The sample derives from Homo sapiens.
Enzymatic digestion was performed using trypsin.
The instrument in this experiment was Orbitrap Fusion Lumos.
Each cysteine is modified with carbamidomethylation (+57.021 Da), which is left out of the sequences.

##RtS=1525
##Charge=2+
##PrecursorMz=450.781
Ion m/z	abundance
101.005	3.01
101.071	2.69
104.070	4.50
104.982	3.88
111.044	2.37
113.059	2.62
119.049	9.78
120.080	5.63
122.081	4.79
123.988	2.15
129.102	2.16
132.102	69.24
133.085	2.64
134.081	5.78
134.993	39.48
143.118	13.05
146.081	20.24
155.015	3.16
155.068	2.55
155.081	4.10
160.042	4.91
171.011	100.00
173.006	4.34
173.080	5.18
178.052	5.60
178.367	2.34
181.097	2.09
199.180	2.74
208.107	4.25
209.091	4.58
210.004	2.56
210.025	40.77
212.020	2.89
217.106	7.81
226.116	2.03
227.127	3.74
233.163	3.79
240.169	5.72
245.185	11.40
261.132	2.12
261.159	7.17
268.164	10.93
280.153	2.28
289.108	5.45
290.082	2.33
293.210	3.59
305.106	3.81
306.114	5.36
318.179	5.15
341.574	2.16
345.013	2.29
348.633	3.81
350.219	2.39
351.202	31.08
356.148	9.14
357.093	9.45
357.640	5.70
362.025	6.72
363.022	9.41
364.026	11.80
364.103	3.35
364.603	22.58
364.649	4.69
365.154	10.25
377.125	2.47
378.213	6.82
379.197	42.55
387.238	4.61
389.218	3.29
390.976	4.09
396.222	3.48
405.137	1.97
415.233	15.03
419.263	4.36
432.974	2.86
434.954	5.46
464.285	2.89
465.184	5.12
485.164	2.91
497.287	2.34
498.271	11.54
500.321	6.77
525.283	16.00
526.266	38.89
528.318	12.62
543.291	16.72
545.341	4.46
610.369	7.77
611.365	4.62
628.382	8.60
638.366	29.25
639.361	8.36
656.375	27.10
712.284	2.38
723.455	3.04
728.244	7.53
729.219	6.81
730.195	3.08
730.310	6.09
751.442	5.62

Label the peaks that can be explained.
132.102,y1 +L
245.185,y2 +I
226.116,b2 +QP
396.222,b4 +GI
543.291,b5 +F
656.375,b6 +L
208.107,b2-H2O
209.091,b2-NH3
378.213,b4-H2O
379.197,b4-NH3
525.283,b5-H2O
526.266,b5-NH3
638.366,b6-H2O
751.442,b7-H2O
101.071,a1
628.382,a6
268.164,int(PGI)
318.179,int(GIF)
415.233,int(PGIF)
528.318,int(PGIFL)
120.080,imm. F

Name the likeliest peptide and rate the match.
QPGIFLIL
Probability: 0.95
Lower-ranked matches: n/a